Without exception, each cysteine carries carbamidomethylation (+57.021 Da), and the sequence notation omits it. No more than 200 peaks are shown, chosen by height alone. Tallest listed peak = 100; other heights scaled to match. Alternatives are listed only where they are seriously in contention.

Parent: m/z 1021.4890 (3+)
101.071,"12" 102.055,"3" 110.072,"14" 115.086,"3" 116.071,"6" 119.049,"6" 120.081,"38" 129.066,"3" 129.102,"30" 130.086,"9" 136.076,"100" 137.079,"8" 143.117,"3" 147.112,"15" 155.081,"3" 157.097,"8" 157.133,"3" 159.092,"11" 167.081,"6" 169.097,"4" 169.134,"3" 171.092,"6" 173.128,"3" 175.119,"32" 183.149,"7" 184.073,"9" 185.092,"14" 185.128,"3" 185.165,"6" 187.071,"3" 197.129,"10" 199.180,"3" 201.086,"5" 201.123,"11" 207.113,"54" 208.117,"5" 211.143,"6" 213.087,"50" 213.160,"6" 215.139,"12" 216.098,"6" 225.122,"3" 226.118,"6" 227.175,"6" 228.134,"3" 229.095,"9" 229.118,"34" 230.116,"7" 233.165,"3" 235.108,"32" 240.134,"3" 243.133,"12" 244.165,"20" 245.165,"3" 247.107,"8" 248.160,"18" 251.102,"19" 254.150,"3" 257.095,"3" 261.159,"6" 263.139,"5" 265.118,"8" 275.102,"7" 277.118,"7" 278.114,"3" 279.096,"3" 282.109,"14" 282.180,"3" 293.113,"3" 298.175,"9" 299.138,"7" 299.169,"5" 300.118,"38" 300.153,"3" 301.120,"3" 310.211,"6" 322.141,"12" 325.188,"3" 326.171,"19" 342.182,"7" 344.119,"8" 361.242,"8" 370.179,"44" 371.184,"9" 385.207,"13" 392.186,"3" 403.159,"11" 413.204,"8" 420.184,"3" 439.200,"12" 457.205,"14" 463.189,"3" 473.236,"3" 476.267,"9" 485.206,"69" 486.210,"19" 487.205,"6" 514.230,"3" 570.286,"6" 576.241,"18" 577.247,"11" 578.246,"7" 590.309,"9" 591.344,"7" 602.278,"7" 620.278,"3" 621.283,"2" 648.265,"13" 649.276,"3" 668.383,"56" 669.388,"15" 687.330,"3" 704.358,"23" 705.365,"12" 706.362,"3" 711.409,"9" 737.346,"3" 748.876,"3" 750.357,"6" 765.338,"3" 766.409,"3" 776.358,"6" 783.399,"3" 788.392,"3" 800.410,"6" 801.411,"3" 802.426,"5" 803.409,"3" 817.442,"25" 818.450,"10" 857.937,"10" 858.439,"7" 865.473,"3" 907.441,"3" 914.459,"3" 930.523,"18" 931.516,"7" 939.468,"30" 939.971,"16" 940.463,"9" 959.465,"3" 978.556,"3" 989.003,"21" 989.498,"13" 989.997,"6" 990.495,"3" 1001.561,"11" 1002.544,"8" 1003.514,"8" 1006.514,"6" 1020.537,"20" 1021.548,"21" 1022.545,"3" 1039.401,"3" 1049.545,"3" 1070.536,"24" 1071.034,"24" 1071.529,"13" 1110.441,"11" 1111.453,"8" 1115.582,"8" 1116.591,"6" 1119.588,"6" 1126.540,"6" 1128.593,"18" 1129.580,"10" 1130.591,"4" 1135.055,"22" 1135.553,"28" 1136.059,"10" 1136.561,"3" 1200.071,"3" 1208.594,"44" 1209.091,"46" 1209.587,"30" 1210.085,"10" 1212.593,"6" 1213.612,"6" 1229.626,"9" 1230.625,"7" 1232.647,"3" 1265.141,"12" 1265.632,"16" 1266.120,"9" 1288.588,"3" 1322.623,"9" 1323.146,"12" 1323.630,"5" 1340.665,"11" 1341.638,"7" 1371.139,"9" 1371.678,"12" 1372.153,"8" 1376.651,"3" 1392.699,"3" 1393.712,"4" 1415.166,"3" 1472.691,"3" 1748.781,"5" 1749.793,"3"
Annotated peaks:
- 102.055: Imm-E
- 110.072: Imm-H
- 120.081: Imm-F
- 136.076: Imm-Y
- 137.079: Imm-Y M+1
- 175.119: y1
- 207.113: a2
- 208.117: a2 M+1
- 235.108: b2
- 282.109: SPD-H2O internal
- 300.118: SPD internal
- 301.120: SPD internal M+1
- 322.141: b3
- 326.171: PDI internal
- 413.204: SPDI internal
- 473.236: PDIF internal
- 602.278: PDIFE internal
- 668.383: y6
- 669.388: y6 M+1
- 748.876: y13++
- 776.358: b7-H2O
- 857.937: y15++
- 858.439: y15++ M+1
- 914.459: y8
- 939.468: y16++
- 939.971: y16++ M+1
- 989.003: y17++
- 989.498: y17++ M+1
- 989.997: y17++ M+2
- 990.495: y17++ M+3
- 1070.536: y18++
- 1071.034: y18++ M+1
- 1071.529: y18++ M+2
- 1126.540: y19-NH3++
- 1128.593: y10
- 1135.055: y19++
- 1135.553: y19++ M+1
- 1136.059: y19++ M+2
- 1136.561: y19++ M+3
- 1200.071: y20-NH3++
- 1208.594: y20++
- 1209.091: y20++ M+1
- 1209.587: y20++ M+2
- 1210.085: y20++ M+3
- 1265.141: y21++
- 1265.632: y21++ M+1
- 1340.665: y12
Match: AYSPDIFEYVYFARPDTIMDGISVHR
Chance of being right: 0.90
Molecular formula: C141H204N34O41S | Share of listed intensity explained: 41% | Bonds covered: 15 of 25 | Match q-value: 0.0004 | Neutral mass: 3061.445 Da | Order taken from the database: A1-Y2, P4-D5, F12-A13, P15-D16, T17-I18, M19-D20, G21-H25

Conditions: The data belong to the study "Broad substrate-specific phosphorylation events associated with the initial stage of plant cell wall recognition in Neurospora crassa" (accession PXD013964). The sample under study is from Neurospora crassa. Conditions of this sample: strain: FGSC 2489; genotype: wild type; medium: Vogel's salts, pre-grown on 2% sucrose; treatment: glucomannodextrins; dose: 2 mM; time: 2 minute. Protease: trypsin. The mass spectrometer was Q Exactive.